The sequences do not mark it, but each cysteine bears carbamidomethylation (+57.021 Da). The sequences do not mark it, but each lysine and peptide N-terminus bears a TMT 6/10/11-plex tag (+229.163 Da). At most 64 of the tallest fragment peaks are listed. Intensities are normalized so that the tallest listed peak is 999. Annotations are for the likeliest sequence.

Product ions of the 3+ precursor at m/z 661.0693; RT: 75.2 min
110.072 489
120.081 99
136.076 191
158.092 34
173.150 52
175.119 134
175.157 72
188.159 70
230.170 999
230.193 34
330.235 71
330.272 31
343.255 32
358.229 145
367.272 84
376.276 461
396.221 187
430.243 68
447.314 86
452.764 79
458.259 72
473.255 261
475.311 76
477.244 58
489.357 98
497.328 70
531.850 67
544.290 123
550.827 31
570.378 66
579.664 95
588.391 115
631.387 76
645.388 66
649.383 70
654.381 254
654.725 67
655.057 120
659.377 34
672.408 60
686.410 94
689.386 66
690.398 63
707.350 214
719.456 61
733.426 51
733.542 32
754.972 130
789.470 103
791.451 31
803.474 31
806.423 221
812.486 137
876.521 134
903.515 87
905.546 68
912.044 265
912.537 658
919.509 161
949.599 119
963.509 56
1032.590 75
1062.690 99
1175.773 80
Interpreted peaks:
y1 376.276
y2 733.542
y2++ 367.272
y4 949.599
y4++ 475.311
y5 1062.690
y5++ 531.850
y6 1175.773
y6++ 588.391
y8++ 719.456
y9++ 754.972
y10++ 812.486
b1 358.229
b2 473.255
b3 544.290
b4 707.350
b5 806.423
b6 919.509
b7 1032.590
b10++ 803.474
a1 330.235
precursor-H2O+++ 655.057
imm Y 136.076
whole tag 230.170
Potential peptides:
1) QDAYVLLSEKK	0.99
Mods: only the fixed ones
Chemical formula: C82[13C]12H156N17[15N]3O25
Theoretical neutral mass: 1980.1864 Da
Mass error: -0.2 ppm
Species: Mus musculus

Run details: The sample derives from Mus musculus. Proteolytic enzyme: trypsin. The instrument in this experiment was Q Exactive.